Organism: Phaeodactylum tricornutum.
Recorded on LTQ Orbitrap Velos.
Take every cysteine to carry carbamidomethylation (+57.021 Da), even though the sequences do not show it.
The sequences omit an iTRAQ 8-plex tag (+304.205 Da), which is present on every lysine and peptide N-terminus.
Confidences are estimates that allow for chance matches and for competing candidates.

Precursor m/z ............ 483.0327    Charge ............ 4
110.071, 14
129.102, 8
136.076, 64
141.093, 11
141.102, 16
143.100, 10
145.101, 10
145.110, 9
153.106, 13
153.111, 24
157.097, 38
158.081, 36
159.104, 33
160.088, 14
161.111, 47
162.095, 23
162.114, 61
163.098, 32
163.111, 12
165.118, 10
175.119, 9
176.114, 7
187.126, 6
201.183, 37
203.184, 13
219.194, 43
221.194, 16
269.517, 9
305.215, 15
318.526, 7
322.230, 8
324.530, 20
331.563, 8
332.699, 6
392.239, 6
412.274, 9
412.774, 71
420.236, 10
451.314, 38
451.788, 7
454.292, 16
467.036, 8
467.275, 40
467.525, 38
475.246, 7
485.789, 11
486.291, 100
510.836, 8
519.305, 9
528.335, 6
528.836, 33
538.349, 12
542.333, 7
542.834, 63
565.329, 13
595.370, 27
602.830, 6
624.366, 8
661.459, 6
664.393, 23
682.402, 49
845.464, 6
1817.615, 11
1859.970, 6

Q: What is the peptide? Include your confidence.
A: SKM[Oxidation]LYSGSK
Confidence: 99%

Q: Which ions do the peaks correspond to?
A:
Imm-Y	136.08
whole tag	305.22
y4-18^2	332.70
b1	392.24
b2^2	412.77
y1	451.31
parent-64^4	467.04
b3^2	486.29
y2	538.35
b4^2	542.83
y3	595.37
b5^2	624.37
y4-18	664.39
y4	682.40
y5	845.46

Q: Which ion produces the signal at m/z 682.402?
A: It is y4 at m/z 682.402: the last 4 residues (SGSK), charge 1+.

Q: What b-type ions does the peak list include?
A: b1, b2, b3, b4 and b5.

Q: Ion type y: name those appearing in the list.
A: y1, y2, y3, y4 and y5.

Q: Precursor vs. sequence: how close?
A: With a calculated m/z of 483.0365, the error comes to -7.9 ppm.